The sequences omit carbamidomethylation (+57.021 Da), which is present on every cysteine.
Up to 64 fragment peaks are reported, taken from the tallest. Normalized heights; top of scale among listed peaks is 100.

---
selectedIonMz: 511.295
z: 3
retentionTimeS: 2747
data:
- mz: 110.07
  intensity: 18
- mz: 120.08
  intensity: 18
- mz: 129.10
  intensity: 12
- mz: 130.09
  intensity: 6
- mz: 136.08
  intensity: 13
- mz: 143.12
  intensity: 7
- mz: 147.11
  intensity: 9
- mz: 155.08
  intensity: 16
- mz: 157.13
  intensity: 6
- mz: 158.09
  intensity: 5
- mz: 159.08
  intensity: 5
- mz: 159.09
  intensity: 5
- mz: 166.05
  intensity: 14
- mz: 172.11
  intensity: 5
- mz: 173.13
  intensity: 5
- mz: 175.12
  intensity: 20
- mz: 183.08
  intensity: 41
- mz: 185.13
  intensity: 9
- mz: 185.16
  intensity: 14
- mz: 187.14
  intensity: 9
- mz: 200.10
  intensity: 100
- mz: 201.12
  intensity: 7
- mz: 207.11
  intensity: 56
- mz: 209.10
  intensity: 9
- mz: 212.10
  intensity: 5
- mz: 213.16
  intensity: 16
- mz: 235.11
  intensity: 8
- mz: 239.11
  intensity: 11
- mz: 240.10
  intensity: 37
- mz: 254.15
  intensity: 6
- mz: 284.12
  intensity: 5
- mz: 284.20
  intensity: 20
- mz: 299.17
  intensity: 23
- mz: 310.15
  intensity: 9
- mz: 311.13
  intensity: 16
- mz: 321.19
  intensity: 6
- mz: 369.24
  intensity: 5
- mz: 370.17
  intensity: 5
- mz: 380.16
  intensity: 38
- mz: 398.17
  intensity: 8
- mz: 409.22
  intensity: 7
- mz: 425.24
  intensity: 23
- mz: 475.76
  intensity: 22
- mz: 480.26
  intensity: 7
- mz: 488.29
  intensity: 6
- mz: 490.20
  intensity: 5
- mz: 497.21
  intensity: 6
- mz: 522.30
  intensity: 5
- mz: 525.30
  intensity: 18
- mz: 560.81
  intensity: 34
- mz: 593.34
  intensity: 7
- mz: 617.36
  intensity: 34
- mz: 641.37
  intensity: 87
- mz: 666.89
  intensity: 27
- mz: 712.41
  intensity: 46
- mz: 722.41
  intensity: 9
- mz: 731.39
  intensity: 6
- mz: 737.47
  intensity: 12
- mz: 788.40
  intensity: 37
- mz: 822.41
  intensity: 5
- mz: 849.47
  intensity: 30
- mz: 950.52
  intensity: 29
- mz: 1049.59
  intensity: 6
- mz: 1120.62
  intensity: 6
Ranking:
1. AQVLAVTHAPQVAAR (0.99)
Modifications: none | Calculated mass: 1530.8631 Da | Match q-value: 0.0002 | Order taken from the database: A1-Q2, P10-A14
Fragment matches:
m/z 110.07: H immonium
m/z 157.13: int. LA-CO
m/z 158.09: y1-NH3+
m/z 172.11: a2+
m/z 173.13: int. VT-CO
m/z 175.12: y1+
m/z 183.08: b2-NH3+
m/z 185.13: int. LA
m/z 185.16: int. VL-CO
m/z 200.10: b2+
m/z 201.12: int. VT
m/z 209.10: int. HA
m/z 213.16: int. VL
m/z 239.11: int. TH
m/z 284.20: int. VLA
m/z 299.17: b3+
m/z 310.15: int. THA
m/z 321.19: y6++
m/z 409.22: int. AVTH
m/z 425.24: y8++
m/z 475.76: y9++
m/z 525.30: y10++
m/z 560.81: y11++
m/z 617.36: y12++
m/z 641.37: y6+
m/z 666.89: y13++
m/z 712.41: y7+
m/z 722.41: y14-NH3++
m/z 849.47: y8+
m/z 950.52: y9+
m/z 1049.59: y10+
m/z 1120.62: y11+

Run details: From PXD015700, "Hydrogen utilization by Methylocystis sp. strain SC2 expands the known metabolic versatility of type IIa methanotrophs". Species: Methylocystis hydrogenophila. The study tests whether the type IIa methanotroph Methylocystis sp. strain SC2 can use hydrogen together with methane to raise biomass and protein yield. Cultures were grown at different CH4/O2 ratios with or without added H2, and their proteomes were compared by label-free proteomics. Experimental condition: strain: SC2; material: cells. Protease used: trypsin. Measurements were performed with Q Exactive as the instrument.